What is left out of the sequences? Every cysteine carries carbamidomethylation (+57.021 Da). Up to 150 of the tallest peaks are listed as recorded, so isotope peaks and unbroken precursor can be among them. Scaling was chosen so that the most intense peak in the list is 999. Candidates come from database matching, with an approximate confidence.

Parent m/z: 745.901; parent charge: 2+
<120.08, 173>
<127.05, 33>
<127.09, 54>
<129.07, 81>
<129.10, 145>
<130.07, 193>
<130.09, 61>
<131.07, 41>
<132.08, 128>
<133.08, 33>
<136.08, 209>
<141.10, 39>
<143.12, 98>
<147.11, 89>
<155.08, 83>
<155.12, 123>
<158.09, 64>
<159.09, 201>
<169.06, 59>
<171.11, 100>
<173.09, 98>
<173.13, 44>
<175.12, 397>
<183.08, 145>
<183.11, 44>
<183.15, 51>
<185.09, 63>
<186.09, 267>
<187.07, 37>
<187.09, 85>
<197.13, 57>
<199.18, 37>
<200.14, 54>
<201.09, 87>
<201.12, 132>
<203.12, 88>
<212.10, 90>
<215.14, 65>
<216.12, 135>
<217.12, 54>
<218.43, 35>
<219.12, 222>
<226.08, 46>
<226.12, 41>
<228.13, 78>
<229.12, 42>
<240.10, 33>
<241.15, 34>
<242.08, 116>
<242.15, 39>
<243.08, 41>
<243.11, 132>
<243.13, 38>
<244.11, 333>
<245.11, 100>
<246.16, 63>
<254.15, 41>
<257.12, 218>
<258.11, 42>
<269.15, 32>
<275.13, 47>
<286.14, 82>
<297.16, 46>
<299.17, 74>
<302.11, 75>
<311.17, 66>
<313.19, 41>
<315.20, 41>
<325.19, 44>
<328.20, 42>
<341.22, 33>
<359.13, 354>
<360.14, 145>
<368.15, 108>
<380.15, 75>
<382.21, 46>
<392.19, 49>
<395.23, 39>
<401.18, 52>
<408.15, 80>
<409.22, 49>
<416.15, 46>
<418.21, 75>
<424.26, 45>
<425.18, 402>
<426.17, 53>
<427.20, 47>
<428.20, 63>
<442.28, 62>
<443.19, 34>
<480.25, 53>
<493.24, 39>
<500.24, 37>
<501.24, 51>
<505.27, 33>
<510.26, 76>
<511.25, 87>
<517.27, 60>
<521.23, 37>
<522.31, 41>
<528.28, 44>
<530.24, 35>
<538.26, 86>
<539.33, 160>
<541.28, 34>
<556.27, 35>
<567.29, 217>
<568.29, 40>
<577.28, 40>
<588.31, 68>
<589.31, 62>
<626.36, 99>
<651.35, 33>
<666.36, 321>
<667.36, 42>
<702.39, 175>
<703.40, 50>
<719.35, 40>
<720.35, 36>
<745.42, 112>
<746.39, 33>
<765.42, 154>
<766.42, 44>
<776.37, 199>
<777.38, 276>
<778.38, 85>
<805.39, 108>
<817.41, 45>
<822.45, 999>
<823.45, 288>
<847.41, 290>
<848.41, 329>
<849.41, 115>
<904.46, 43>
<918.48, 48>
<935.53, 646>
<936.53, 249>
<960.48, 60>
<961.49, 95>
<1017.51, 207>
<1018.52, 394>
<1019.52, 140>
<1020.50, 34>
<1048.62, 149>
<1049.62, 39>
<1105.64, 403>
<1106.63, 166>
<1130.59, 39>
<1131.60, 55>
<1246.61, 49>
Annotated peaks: y1 = 175.12, y2 = 246.16, y3 = 409.22, y4 = 480.25, y5 = 567.29, y6 = 666.36, y7 = 765.42, y8 = 822.45, y9 = 935.53, y10 = 1048.62, y11 = 1105.64, b2 = 201.09, b3 = 258.11, b5 = 443.19, y1-NH3 = 158.09, y3-NH3 = 392.19, b2-H2O = 183.08, b3-H2O = 240.10, b4-H2O = 368.15, b5-H2O = 425.18, b6-H2O = 538.26, b7-H2O = 651.35, a2 = 173.09, GQG internal = 243.11, AGQ internal = 257.12, QGL internal = 299.17, GLLG internal = 341.22, imm. Y = 136.08, y6 13C = 667.36, y8 13C = 823.45, y9 13C = 936.53, y10 13C = 1049.62, y11 13C = 1106.63
Peptide: EAGQGLLGVVSAYAR, 0.99
Mods: none
Elemental formula: C65H107N19O21
Theoretical neutral mass: 1489.7889 Da
Share of listed intensity explained: 38%
Bonds covered: 13 of 14
Taxon: Aspergillus fumigatus
Observed mass: 1489.787 Da
Residues whose order the peaks leave open: E1-A2

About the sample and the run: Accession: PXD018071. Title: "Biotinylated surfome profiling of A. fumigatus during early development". Sample species: Aspergillus fumigatus CEA10. Sample conditions: strain: CEA10; extract: SDS buffer extract. Peptides were produced with trypsin as the protease. Mass spectrometer: Q Exactive HF.